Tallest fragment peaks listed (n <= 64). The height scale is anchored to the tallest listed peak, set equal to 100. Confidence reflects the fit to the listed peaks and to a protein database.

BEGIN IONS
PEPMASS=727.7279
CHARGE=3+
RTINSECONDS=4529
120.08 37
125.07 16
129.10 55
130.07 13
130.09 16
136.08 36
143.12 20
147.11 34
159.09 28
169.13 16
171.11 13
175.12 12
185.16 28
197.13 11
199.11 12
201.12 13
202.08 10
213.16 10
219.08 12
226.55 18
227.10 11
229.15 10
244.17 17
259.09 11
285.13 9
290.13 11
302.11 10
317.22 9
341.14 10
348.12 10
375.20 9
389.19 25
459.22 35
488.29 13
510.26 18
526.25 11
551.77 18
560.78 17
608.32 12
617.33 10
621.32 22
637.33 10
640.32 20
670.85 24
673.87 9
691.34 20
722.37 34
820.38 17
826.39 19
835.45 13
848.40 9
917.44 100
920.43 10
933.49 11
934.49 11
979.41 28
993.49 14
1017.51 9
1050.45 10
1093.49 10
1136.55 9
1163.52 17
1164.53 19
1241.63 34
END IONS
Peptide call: HFQNIHIETLILPVSYEK
Estimated probability: 99%
Also possible: -
PTMs: none
Chemical formula: C102H157N25O28
Calculated monoisotopic mass: 2180.1630 Da
Error: -0.5 ppm
Source protein: Pyroglutamyl-peptidase I (Ferpe_1124, H9UCI2)
Protein positions: 37-54
Ion assignments: 147.11 = y(1), 526.25 = y(4), 722.37 = y(6), 835.45 = y(7), 285.13 = b(2), 640.32 = b(5), 389.19 = b(6)(2+), 510.26 = b(8)(2+), 560.78 = b(9)(2+), 617.33 = b(10)(2+), 673.87 = b(11)(2+), 129.10 = y(1)-18, 130.09 = y(1)-17, 551.77 = b(9)-18(2+), 608.32 = b(10)-18(2+), 120.08 = imm(F), 136.08 = imm(Y)
Probably co-isolated: WDYGKDVDIAVPENMEGIK, charge 3, m/z 727.02; its peaks: 302.11 = b(2), 317.22 = y(3), 691.34 = y(6), 820.38 = y(7), 917.44 = y(8)

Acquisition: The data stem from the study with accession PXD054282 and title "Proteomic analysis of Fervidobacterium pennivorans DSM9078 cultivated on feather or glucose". The biological material was derived from Fervidobacterium pennivorans DSM 9078. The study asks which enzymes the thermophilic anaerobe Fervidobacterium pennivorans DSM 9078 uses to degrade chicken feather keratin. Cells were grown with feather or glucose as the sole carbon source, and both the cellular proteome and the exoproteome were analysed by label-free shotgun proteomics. The protease used was trypsin. Run on Orbitrap Exploris 480.